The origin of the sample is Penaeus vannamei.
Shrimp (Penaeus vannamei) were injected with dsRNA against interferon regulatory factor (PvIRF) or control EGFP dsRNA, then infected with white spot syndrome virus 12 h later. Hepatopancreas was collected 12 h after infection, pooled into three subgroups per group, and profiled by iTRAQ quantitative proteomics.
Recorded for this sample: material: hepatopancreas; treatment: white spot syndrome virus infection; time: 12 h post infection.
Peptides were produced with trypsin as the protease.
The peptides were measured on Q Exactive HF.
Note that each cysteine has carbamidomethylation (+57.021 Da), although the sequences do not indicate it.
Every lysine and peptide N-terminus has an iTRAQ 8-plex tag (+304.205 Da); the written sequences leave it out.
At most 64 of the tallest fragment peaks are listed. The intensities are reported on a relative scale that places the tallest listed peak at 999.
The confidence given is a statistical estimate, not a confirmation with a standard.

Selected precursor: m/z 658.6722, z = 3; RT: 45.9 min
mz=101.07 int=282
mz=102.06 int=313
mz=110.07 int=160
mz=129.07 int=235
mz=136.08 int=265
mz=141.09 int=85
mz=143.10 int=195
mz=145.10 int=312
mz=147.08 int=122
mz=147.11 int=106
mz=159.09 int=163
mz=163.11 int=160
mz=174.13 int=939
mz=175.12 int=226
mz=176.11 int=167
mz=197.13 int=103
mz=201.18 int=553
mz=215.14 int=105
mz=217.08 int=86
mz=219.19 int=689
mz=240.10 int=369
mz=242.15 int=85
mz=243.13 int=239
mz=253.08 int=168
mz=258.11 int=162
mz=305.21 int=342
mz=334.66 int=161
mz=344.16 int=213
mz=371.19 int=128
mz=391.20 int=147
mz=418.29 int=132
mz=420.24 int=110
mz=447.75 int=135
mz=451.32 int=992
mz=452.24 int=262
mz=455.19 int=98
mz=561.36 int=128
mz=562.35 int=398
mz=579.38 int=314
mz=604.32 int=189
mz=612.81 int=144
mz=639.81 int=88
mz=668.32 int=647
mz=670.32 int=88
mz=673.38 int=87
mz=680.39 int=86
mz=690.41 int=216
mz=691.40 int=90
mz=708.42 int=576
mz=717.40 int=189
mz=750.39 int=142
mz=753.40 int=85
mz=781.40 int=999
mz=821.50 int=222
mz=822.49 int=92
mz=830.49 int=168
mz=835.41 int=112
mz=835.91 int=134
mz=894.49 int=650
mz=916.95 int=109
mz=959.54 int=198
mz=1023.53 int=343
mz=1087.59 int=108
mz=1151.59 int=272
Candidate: LYDREQDIEFWR
Conf.: fairly confident
Theoretical neutral mass: 1972.9950 Da | Bonds covered: 4 of 11 | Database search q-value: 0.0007 | Species: Penaeus vannamei | Observed mass: 1972.995 Da | Order not fixed by the main ion series: Y2-D3, R4-D7, I8-W11
Annotation: 101.07 Imm-Q, 102.06 Imm-E, 136.08 Imm-Y, 159.09 Imm-W, 175.12 y1+, 305.21 tag ion, 344.16 y2-NH3+, 418.29 b1+, 612.81 b7++, 639.81 y9++, 750.39 y5+
Probably co-isolated: M[Oxidation]TDLLEQIEQK [z=3] - 451.32 y1+, 579.38 y2+, 668.32 b3+, 708.42 y3+, 781.40 b4+, 821.50 y4+, 894.49 b5+, 1023.53 b6+, 1151.59 b7+